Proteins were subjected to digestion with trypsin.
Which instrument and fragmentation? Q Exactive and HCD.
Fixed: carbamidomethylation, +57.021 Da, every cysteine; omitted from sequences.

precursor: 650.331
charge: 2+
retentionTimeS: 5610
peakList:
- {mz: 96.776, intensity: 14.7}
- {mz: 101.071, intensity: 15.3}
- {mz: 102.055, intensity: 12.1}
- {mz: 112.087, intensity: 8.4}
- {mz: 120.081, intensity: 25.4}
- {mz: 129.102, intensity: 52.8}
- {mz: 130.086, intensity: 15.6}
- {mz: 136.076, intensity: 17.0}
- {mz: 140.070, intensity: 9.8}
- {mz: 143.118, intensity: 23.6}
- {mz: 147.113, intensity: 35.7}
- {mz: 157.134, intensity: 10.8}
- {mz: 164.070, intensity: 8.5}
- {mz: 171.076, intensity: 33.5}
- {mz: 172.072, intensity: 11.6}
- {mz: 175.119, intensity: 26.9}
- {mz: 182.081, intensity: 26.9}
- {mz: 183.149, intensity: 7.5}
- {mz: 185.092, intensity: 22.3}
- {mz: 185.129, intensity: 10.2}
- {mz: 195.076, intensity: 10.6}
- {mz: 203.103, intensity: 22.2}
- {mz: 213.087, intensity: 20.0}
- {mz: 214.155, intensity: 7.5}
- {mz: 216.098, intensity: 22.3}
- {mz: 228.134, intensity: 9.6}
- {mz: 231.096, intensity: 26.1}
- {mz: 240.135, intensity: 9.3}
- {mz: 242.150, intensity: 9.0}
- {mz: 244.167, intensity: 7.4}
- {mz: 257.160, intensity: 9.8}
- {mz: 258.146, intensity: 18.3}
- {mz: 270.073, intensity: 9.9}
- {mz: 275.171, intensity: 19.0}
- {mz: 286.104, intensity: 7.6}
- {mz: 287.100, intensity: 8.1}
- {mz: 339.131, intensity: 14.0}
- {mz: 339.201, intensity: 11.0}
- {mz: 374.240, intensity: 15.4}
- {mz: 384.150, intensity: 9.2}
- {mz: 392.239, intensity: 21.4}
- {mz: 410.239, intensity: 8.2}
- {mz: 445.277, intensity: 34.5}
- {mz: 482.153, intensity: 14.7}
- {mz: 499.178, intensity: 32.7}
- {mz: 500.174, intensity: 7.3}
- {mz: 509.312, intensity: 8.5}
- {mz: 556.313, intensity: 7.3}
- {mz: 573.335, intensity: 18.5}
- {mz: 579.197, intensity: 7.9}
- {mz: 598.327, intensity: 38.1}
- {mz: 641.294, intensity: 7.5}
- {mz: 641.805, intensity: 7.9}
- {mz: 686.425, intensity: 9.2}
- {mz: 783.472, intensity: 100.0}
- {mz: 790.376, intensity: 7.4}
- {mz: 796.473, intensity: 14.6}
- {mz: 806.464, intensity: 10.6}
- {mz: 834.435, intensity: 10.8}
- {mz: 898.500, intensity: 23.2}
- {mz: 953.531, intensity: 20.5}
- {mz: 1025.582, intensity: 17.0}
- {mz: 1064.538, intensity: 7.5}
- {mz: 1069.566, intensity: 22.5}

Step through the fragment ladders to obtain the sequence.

From precursor m/z 650.331 and charge 2+, the neutral mass comes to 1298.647 Da.

Here is the y series, read from the C-terminus and starting from water plus a proton (19.018):
y1 147.113: +128.095 = K
y2 275.171: +128.058 = Q
y3 374.240: +99.069 = V
y4 445.277: +71.037 = A
y5 573.335: +128.058 = Q
y6 686.425: +113.090 = L/I
y7 783.472: +97.047 = P
y8 898.500: +115.028 = D
y10 1069.566: +171.066 = a gap (could be G + N, in either order)
From the end of the y ladder to the whole peptide (MH+): 230.09 = a gap (could be E + T, in either order)

These steps get as far as (230.09 Da)(171.066 Da)DPLQAVQK, leaving the gaps open. L stands for leucine or isoleucine, which have the same mass.

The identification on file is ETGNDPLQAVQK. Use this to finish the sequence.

ET accounts for the 230.09 gap (calc. 230.090).
GN accounts for the 171.066 gap (calc. 171.064).
Whole peptide: calculated 1298.647 Da, measured 1298.647.

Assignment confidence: confident, 99%
Assigned peaks: [(783.47, "y7"), (129.10, "y1-H2O"), (147.11, "y1"), (445.28, "y4"), (499.18, "b5-H2O"), (231.10, "b2"), (898.50, "y8"), (1069.57, "y10"), (203.10, "a2"), (392.24, "y7^2+"), (213.09, "b2-H2O"), (275.17, "y2"), (573.34, "y5"), (258.15, "y2-NH3"), (130.09, "y1-NH3"), (374.24, "y3"), (101.07, "Q immonium"), (102.06, "a1"), (172.07, "internal GN"), (339.20, "internal PLQ"), (257.16, "y2-H2O"), (228.13, "internal VQ"), (384.15, "b4-H2O"), (686.43, "y6"), (242.15, "internal LQ"), (509.31, "internal PLQAV"), (410.24, "internal PLQA"), (287.10, "internal GND"), (214.16, "internal LQ-CO"), (556.31, "y5-NH3")]